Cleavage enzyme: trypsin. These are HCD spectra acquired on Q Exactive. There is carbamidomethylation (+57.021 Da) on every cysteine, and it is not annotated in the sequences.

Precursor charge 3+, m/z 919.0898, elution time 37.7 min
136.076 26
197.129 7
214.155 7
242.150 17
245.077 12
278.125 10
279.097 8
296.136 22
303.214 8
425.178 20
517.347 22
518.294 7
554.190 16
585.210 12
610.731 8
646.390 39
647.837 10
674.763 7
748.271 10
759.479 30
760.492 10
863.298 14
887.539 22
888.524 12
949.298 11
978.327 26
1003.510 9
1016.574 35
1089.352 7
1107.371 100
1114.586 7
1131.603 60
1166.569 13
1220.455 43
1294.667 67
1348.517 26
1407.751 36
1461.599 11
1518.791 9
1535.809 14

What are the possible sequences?
SAHECYDDEIQLYN(deam)EQIETLRK
Confidence: 95%

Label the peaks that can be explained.
136.08 imm. Y | 214.16 int. IQ-CO | 242.15 int. IQ | 245.08 int. DE | 278.13 b3-H2O+ | 279.10 int. YD | 296.14 b3+ | 303.21 y2+ | 425.18 b4+ | 517.35 y4+ | 554.19 b9++ | 585.21 b5+ | 610.73 b10++ | 646.39 y5+ | 647.84 y10++ | 674.76 b11++ | 748.27 b6+ | 759.48 y6+ | 863.30 b7+ | 887.54 y7+ | 978.33 b8+ | 1016.57 y8+ | 1089.35 b9-H2O+ | 1107.37 b9+ | 1114.59 y9-NH3+ | 1131.60 y9+ | 1220.46 b10+ | 1294.67 y10+ | 1348.52 b11+ | 1407.75 y11+ | 1461.60 b12+ | 1518.79 y12-NH3+ | 1535.81 y12+

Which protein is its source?
Filensin (BFSP1, Q12934), residues 255 to 276.